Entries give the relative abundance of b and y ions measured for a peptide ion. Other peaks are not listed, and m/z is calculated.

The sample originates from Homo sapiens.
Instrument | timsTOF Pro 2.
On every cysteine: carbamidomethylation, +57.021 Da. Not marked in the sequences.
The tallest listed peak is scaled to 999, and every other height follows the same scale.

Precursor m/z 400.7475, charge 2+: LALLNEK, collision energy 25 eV
[276.155, 157] = y2
[298.213, 110] = b3
[390.198, 381] = y3
[411.297, 192] = b4
[503.282, 759] = y4
[525.340, 73] = b5
[616.366, 999] = y5
[654.382, 80] = b6
[687.404, 744] = y6

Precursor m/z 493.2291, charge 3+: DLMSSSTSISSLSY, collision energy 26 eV
[469.229, 845] = y4
[556.261, 461] = y5
[722.303, 903] = b7
[756.377, 999] = y7
[922.419, 519] = b9
[1009.451, 845] = b10

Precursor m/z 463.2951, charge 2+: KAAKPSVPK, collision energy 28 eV
[244.166, 560] = y2
[271.176, 325] = b3
[343.234, 371] = y3
[399.271, 118] = b4
[430.266, 253] = y4
[527.319, 285] = y5
[583.356, 240] = b6
[655.414, 59] = y6
[682.425, 999] = b7
[726.451, 113] = y7
[779.477, 145] = b8
[797.488, 845] = y8

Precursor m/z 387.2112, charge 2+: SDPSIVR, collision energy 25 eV
[274.187, 130] = y2
[387.271, 333] = y3
[474.303, 624] = y4
[571.356, 999] = y5
[599.304, 82] = b6
[686.383, 88] = y6

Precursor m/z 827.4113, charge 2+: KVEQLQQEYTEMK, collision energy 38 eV
[278.153, 644] = y2
[407.196, 421] = y3
[508.244, 592] = y4
[598.356, 368] = b5
[671.307, 999] = y5
[726.414, 723] = b6
[800.349, 880] = y6
[854.473, 355] = b7
[928.408, 618] = y7
[983.516, 631] = b8
[1056.467, 408] = y8
[1146.579, 329] = b9
[1247.627, 526] = b10
[1297.609, 289] = y10
[1376.669, 289] = b11
[1426.652, 368] = y11
[1525.720, 131] = y12

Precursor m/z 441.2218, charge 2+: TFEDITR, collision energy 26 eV
[249.123, 49] = b2
[276.167, 48] = y2
[378.166, 21] = b3
[389.251, 152] = y3
[493.193, 41] = b4
[504.278, 244] = y4
[606.277, 47] = b5
[633.320, 999] = y5
[780.389, 79] = y6

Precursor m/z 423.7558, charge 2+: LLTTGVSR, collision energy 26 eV
[227.175, 41] = b2
[262.151, 53] = y2
[328.223, 61] = b3
[361.219, 50] = y3
[418.241, 100] = y4
[486.292, 44] = b5
[519.289, 138] = y5
[620.336, 999] = y6
[733.420, 169] = y7

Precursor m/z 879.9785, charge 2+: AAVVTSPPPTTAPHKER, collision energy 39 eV
[341.218, 563] = b4
[442.266, 802] = b5
[529.298, 661] = b6
[569.315, 676] = y4
[626.351, 971] = b7
[666.368, 999] = y5
[737.405, 324] = y6
[838.453, 900] = y7
[1036.553, 338] = y9
[1133.606, 408] = y10
[1230.659, 915] = y11
[1317.691, 310] = y12
[1455.795, 859] = b15

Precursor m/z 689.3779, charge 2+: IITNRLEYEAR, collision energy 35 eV
[375.199, 811] = y3
[538.262, 540] = y4
[667.305, 999] = y5
[780.389, 576] = y6
[840.494, 153] = b7
[1132.600, 705] = b9

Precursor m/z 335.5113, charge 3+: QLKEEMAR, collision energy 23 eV
[246.156, 999] = y2
[377.197, 475] = y3
[382.192, 517] = y6^2
[506.239, 282] = y4
[635.282, 820] = y5
[763.377, 531] = y6

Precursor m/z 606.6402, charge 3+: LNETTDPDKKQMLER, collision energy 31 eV
[357.177, 438] = b3
[466.771, 725] = y7^2
[524.284, 150] = y8^2
[548.286, 575] = y4
[572.811, 999] = y9^2
[630.324, 445] = y10^2
[635.817, 342] = b11^2
[674.299, 383] = b6
[676.345, 650] = y5
[680.848, 739] = y11^2
[731.372, 725] = y12^2
[795.893, 301] = y13^2
[804.440, 431] = y6
[852.915, 513] = y14^2
[886.379, 75] = b8
[932.535, 75] = y7
[1014.474, 438] = b9
[1047.562, 404] = y8
[1144.614, 417] = y9
[1590.779, 68] = y13

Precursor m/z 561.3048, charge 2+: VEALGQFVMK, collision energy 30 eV
[229.118, 287] = b2
[278.153, 247] = y2
[300.155, 522] = b3
[377.222, 449] = y3
[413.239, 53] = b4
[470.261, 194] = b5
[524.290, 465] = y4
[652.349, 267] = y5
[709.370, 890] = y6
[745.388, 202] = b7
[822.454, 554] = y7
[844.456, 105] = b8
[893.491, 999] = y8
[975.497, 93] = b9
[1022.534, 902] = y9

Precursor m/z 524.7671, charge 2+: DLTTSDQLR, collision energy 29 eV
[229.118, 83] = b2
[288.203, 93] = y2
[330.166, 111] = b3
[416.262, 148] = y3
[531.289, 147] = y4
[618.321, 701] = y5
[719.368, 700] = y6
[820.416, 999] = y7
[874.415, 73] = b8
[933.500, 34] = y8

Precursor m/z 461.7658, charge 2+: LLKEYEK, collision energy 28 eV
[439.219, 162] = y3
[484.313, 136] = b4
[568.261, 293] = y4
[647.376, 128] = b5
[696.356, 999] = y5
[776.419, 114] = b6
[809.440, 238] = y6